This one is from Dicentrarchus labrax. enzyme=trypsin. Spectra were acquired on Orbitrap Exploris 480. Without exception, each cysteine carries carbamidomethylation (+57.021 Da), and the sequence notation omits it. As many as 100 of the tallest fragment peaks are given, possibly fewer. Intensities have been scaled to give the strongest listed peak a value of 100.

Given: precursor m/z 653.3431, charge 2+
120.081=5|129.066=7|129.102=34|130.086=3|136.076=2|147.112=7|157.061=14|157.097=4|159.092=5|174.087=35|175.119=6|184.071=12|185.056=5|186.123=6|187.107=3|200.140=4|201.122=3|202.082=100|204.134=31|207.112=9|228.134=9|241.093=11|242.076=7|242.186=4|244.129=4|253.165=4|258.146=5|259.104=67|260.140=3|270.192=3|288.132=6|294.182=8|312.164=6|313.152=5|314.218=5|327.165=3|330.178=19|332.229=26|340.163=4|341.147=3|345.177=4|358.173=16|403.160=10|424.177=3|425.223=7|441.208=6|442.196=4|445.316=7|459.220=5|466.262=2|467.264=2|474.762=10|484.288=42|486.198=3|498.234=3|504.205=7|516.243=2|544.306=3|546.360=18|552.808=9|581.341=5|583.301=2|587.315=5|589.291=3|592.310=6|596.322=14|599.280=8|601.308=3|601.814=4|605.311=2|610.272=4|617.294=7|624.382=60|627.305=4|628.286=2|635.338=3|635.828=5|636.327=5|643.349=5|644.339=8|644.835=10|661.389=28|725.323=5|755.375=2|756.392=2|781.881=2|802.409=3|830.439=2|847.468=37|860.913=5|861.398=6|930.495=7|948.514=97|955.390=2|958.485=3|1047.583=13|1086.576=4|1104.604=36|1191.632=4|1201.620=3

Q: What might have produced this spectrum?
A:
- NSGVTWDTLKGK - high

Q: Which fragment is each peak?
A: y1 +K 147.112 | y2 +G 204.134 | y3 +K 332.229 | y4 +L 445.316 | y5 +T 546.360 | y6 +D 661.389 | y7 +W 847.468 | y8 +T 948.514 | y8++ 474.762 | y9 +V 1047.583 | y10 +G 1104.604 | y10++ 552.808 | y11 +S 1191.632 | y11++ 596.322 | b2 +NS 202.082 | b3 +G 259.104 | b4 +V 358.173 | b5 +T 459.220 | y1-H2O 129.102 | y1-NH3 130.086 | y2-H2O 186.123 | y2-NH3 187.107 | y3-H2O 314.218 | y7-NH3 830.439 | y8-H2O 930.495 | y11-H2O++ 587.315 | b2-H2O 184.071 | b2-NH3 185.056 | b3-H2O 241.093 | b3-NH3 242.076 | b4-H2O 340.163 | b4-NH3 341.147 | b5-H2O 441.208 | b5-NH3 442.196 | a2 174.087 | a4 330.178 | prec-H2O++ 644.339 | prec-NH3++ 644.835 | GV internal 157.097 | VT internal 201.122 | LK internal 242.186 | SGV internal 244.129 | GVT internal 258.146 | TW-CO internal 260.140 | TW internal 288.132 | SGVT internal 345.177 | TWD internal 403.160 | WDTL internal 516.243 | Imm-W 159.092

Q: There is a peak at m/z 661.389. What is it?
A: The ion y6 accounts for m/z 661.389: the last 6 residues (DTLKGK), charge 1+.

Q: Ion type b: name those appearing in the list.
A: b2, b3, b4 and b5.

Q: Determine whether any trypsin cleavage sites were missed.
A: After K10; 1 in total.

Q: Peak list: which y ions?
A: y1, y2, y3, y4, y5, y6, y7, y8, y9, y10 and y11.